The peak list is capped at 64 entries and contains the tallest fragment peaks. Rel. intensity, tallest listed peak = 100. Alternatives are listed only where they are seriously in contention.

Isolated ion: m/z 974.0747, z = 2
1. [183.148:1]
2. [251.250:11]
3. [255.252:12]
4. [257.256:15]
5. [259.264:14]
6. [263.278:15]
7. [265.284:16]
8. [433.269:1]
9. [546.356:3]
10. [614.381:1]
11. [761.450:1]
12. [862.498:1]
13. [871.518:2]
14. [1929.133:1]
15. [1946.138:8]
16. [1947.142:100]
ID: (+304.21)-GALPLDTITFYK(+304.21) [90%]
Mods: a TMTpro tag on the N-terminus and a TMTpro tag on K12; Formula: C80[13C]14H149N15[15N]4O24; Calculated mass: 1946.1374 Da; Error: -1.3 ppm; Cleavages seen: 6 of 11; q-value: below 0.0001; Source protein: Endoplasmic reticulum resident protein 29 (Erp29, G3H284); Position in protein: 37-48; Protein's organism: Cricetulus griseus; Order not fixed by the main ion series: G1-A2, P4-D6, T7-I8, Y11-K12
Ions assigned:
1. [183.148:1] <?>
2. [251.250:11] <?>
3. [255.252:12] <?>
4. [257.256:15] <?>
5. [259.264:14] <?>
6. [263.278:15] <?>
7. [265.284:16] <?>
8. [433.269:1] <b2>
9. [546.356:3] <b3>
10. [614.381:1] <y2>
11. [761.450:1] <y3>
12. [862.498:1] <y4>
13. [871.518:2] <b6>
14. [1929.133:1] <?>
15. [1946.138:8] <?>
16. [1947.142:100] <precursor>

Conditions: Sample species: Cricetulus griseus. Experimental condition: run type: fraction series; strain: CHO-K1 GS; material: cells; extract: tryptic peptides, high pH reversed-phase fraction; fraction: fraction 4. The protein sample was treated with trypsin for digestion. The instrument was timsTOF Pro.